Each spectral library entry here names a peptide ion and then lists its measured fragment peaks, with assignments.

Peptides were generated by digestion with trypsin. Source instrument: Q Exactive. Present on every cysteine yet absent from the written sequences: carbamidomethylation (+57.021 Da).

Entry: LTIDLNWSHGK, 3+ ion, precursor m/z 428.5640
101.07=10
107.80=1
110.07=23 [imm. H]
112.06=2
120.08=3
125.11=5
129.10=7 [y1-H2O]
130.07=5
130.09=2 [y1-NH3]
132.08=1
134.42=1
135.06=1
137.08=11
141.10=1
142.12=27
143.12=2
147.11=3 [y1]
152.11=9
159.09=15 [imm. W]
169.13=9
183.11=9
186.12=2 [y2-H2O]
187.14=100 [a2]
195.09=7 [internal HG]
197.10=2 [internal SH-CO]
197.13=10 [b2-H2O]
199.18=2
201.12=30 [internal ID-CO]
204.13=15 [y2]
207.09=2 [internal SH-H2O]
208.07=2
215.14=13 [b2]
225.10=14 [internal SH]
225.12=1
228.13=1 [internal LN]
229.12=21 [internal ID]
234.14=2
249.16=4
251.16=2
271.14=22
273.13=1
282.12=2 [internal SHG]
310.11=2
323.18=2 [y3-H2O]
330.17=9 [internal TID]
341.19=29 [y3]
343.16=5 [internal DLN]
372.93=1
375.18=2
393.16=1
439.21=2
469.29=2
499.32=6
525.22=3 [internal NWSH]
571.22=2
576.34=2
614.31=16 [y5]
685.40=1
711.33=3 [y6-NH3]
728.35=18 [y6]
841.43=6 [y7]
891.43=2
939.42=5 [y8-NH3]
956.46=29 [y8]
ID confidence: 99%

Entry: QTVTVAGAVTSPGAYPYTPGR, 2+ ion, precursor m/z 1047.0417
101.07=8 [a1]
120.08=6
129.10=4
155.08=4 [internal PG]
158.09=4 [y1-NH3]
173.13=6 [internal TV-CO]
175.12=7 [y1]
184.11=6
185.09=7 [internal SP]
194.09=6
195.08=5
200.10=7 [internal AGA]
201.12=19 [internal TV]
212.10=23 [b2-H2O]
213.09=7 [b2-NH3]
226.12=5 [internal PGA]
228.13=7 [internal VAG]
230.11=25 [b2]
261.12=4 [internal YP]
266.15=4
284.16=16
293.16=7
294.15=11
299.17=4 [internal VAGA]
311.17=38 [b3-H2O]
312.17=9 [y3-NH3]
329.19=53 [y3]
365.22=8
377.18=4
382.21=10
383.22=4
394.21=23
395.19=42
412.22=31 [b4-H2O]
413.21=21 [b4-NH3]
430.23=15 [b4]
443.67=8
493.28=15
494.26=20
511.29=8 [b5-H2O]
512.28=12 [b5-NH3]
583.31=5 [b6-NH3]
593.30=6 [y5]
640.33=7 [b7-NH3]
673.33=6 [y6-NH3]
690.36=49 [y6]
732.33=4
853.41=10 [y7]
981.49=5 [y9]
1078.53=76 [y10]
1080.55=7
1165.56=28 [y11]
1167.55=5
1266.61=100 [y12]
1365.67=30 [y13]
1436.72=11 [y14]
1437.70=8
1438.72=7
1493.74=85 [y15]
1495.73=6
1564.78=80 [y16]
1566.76=18
1663.85=6 [b17]
1664.82=9
ID confidence: 99%

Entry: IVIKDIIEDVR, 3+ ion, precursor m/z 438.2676
102.06=1 [imm. E]
110.07=2
112.09=2 [imm. R-NH3]
115.09=2
116.07=2
120.08=24
129.10=60
136.08=6
142.10=3
147.11=2
158.09=6 [y1-NH3]
175.12=31 [y1]
183.15=2
185.17=34 [a2]
187.11=5
188.07=3
197.13=2
199.11=1
201.12=2 [internal DI-CO]
205.10=1
209.09=1
211.14=1
213.16=12 [b2]
215.14=5 [internal IE-CO]
226.12=4
227.18=1 [internal II]
229.12=2 [internal DI]
235.14=1
242.19=7 [internal IK]
243.13=2 [internal IE]
244.13=6 [internal KD]
245.08=1 [internal ED]
257.16=6 [y2-NH3]
259.12=8
272.12=4
274.19=100 [y2]
278.15=6
297.62=2
329.22=2
336.83=1
339.20=2
342.20=3 [internal DII]
357.21=14 [internal IKD]
358.16=2 [internal IED]
385.21=4
389.21=7 [y3]
442.30=3
456.28=3 [internal VIKD]
470.30=3 [internal IKDI]
488.29=3
499.46=2
500.25=2 [y4-H2O]
518.26=17 [y4]
551.36=1 [b5-H2O]
569.36=12 [b5]
596.50=1
631.34=13 [y5]
635.36=2
682.45=5 [b6]
744.42=16 [y6]
859.45=38 [y7]
861.45=2
987.55=9 [y8]
988.54=4
ID confidence: 99%

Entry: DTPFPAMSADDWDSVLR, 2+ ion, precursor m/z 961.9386
110.07=12
115.09=9
120.08=58 [imm. F]
129.10=34
136.08=48
139.90=7
141.10=44 [internal PA-CO]
141.34=7
147.11=9
169.10=90 [internal PA]
175.12=56 [y1]
185.09=9
186.12=7
199.07=14 [b2-H2O]
213.09=13
217.08=11 [b2]
217.13=100 [internal PF-CO]
245.13=23 [internal PF]
268.13=10
288.20=9 [y2]
296.12=43 [b3-H2O]
301.11=8
314.14=8 [b3]
317.11=16
461.20=10 [b4]
474.31=54 [y4]
719.05=11
775.41=62 [y6]
777.36=17
849.41=11
890.44=51 [y7]
979.05=13
1076.49=14 [y9]
1163.52=53 [y10]
1283.28=16
1294.56=42 [y11]
1365.60=20 [y12]
1366.58=14
1462.68=81 [y13]
1463.65=81
1792.16=15
ID confidence: 99%